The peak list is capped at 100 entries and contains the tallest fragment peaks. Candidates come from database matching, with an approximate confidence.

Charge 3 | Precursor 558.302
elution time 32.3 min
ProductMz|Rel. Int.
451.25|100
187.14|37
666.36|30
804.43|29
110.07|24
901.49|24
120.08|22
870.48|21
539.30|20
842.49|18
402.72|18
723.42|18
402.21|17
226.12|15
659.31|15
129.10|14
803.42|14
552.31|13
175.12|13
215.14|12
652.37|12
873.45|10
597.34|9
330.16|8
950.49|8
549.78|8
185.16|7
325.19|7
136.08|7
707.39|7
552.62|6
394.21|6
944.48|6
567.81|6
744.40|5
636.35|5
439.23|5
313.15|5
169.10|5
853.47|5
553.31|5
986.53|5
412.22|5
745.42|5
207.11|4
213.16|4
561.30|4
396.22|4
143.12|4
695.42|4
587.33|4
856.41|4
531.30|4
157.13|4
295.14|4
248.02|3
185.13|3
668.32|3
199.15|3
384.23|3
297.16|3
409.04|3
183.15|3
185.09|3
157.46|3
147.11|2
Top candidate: RPAVDLAFHNLTYR (99%)
Mods: none; Calculated monoisotopic mass: 1671.8845 Da; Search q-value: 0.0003
Assignments:
mz,ion
666.36,y5
110.07,immonium H
120.08,immonium F
870.48,b8
539.30,b5
842.49,a8
723.42,b7
402.21,y6²⁺
803.42,y6
552.31,y4
175.12,y1
652.37,b6
950.49,y7
136.08,immonium Y
552.62,precursor-NH3³⁺
567.81,y9²⁺
439.23,y3
853.47,b8-NH3
561.30,b10²⁺
695.42,a7

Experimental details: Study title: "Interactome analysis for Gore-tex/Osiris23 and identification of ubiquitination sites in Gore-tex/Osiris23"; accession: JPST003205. The origin of the sample is Drosophila melanogaster. Conditions of this sample: strain: Schneider 2 (S2) cells; material: cultured cells; medium: Sf-900II serum-free medium. Protease used: trypsin.